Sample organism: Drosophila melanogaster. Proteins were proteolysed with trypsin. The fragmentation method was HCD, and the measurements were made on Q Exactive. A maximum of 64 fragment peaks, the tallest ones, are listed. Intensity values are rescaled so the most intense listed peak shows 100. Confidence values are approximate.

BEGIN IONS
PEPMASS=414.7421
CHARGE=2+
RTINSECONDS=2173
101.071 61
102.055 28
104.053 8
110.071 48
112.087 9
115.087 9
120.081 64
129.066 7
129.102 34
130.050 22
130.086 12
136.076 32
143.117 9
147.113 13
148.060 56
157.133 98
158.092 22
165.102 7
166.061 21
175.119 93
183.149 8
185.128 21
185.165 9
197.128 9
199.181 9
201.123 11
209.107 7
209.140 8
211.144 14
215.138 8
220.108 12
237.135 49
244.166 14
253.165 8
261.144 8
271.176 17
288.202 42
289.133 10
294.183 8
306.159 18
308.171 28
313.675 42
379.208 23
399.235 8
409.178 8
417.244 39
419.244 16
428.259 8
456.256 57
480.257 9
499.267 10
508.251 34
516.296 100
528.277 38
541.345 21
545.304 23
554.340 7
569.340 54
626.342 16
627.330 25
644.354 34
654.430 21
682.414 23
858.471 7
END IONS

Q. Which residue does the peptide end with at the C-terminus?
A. R, arginine.

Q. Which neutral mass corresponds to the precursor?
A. First m/z − 1.00728, then × 2: 827.470 Da.

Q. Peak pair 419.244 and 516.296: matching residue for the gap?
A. The spacing of 97.052 matches proline (P), whose residue mass is 97.053.

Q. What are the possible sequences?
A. AIQPLMR
Chance of being right: 99%
Could also be: none found

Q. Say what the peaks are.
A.
ion	m/z
y1 +R	175.119
y2 +M	306.159
y3 +L	419.244
y4 +P	516.296
y5 +Q	644.354
b2 +AI	185.128
y1-NH3	158.092
y2-NH3	289.133
y4-NH3	499.267
y5-NH3	627.330
a2	157.133
imm Q	101.071
imm M	104.053
imm R-NH3	112.087

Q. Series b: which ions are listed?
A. b2.

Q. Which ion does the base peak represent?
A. The ion observed at m/z 516.296 is y4. It represents the last 4 residues (PLMR), charge 1+.

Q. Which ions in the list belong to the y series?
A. y1, y2, y3, y4 and y5.

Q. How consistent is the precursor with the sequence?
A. Theoretical m/z = 414.7416, thus error = +1.1 ppm.